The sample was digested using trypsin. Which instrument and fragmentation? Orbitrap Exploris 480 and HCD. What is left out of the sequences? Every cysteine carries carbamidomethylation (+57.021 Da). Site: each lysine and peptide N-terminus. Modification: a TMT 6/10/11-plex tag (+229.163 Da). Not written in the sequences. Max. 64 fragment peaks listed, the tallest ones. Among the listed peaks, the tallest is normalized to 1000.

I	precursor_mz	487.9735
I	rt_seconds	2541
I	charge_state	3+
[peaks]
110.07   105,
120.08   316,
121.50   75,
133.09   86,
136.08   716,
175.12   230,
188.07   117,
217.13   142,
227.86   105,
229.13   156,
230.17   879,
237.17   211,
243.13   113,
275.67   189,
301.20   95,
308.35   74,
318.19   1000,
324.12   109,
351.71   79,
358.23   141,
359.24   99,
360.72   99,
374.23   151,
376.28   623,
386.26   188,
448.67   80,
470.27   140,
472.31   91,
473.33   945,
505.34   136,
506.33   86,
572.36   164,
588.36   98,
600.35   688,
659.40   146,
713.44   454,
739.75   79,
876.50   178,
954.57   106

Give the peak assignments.
376.28 y_1 +K, 473.33 y_2 +P, 237.17 y_2++, 358.23 b_1 +Q, 600.35 b_3 +LE, 713.44 b_4 +L, 876.50 b_5 +Y, 572.36 a_3, 243.13 internal LE, 136.08 Imm-Y, 230.17 tag ion

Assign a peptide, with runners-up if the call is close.
* QLELYLPK, firm

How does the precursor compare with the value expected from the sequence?
Theoretical m/z = 487.9742, thus error = -1.5 ppm.

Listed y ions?
y1 and y2.